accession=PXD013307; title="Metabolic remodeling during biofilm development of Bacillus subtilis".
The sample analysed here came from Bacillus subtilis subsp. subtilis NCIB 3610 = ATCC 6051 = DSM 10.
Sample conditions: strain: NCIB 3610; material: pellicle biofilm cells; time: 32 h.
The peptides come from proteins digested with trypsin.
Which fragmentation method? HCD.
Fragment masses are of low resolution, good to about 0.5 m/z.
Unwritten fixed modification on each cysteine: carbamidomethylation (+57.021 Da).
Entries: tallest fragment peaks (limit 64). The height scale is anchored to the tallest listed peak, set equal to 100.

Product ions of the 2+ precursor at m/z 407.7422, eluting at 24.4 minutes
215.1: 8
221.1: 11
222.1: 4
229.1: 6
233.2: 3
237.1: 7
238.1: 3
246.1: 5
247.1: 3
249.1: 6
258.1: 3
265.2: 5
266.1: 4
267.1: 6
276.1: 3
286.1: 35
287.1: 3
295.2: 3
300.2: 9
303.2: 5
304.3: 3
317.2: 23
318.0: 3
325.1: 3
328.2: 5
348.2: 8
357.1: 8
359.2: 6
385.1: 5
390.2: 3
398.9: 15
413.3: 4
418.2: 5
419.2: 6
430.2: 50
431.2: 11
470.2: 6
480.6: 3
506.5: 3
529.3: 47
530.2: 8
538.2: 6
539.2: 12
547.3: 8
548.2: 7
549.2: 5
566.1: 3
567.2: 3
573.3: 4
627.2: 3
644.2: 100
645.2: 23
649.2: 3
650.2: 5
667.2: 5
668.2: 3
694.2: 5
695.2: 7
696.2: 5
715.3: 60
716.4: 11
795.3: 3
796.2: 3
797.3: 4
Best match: VADVIAAR (secure)
Mods: none | Precursor error: -1.2 ppm | Explained intensity: 64% | Cleavages seen: 6 of 7 | From protein: (S)-ureidoglycine--glyoxylate transaminase (pucG, O32148) | Species: Bacillus subtilis | Residues whose order the peaks leave open: A7-R8
Peak assignments: 644.2 (y6) | 715.3 (y7) | 430.2 (y4) | 529.3 (y5) | 286.1 (b3) | 317.2 (y3) | 645.2 (y6 M+1) | 398.9 (prec-18^2+) | 431.2 (y4 M+1) | 716.4 (y7 M+1) | 300.2 (y3-17) | 530.2 (y5 M+1) | 229.1 (y2-17) | 246.1 (y2) | 385.1 (b4) | 258.1 (a3)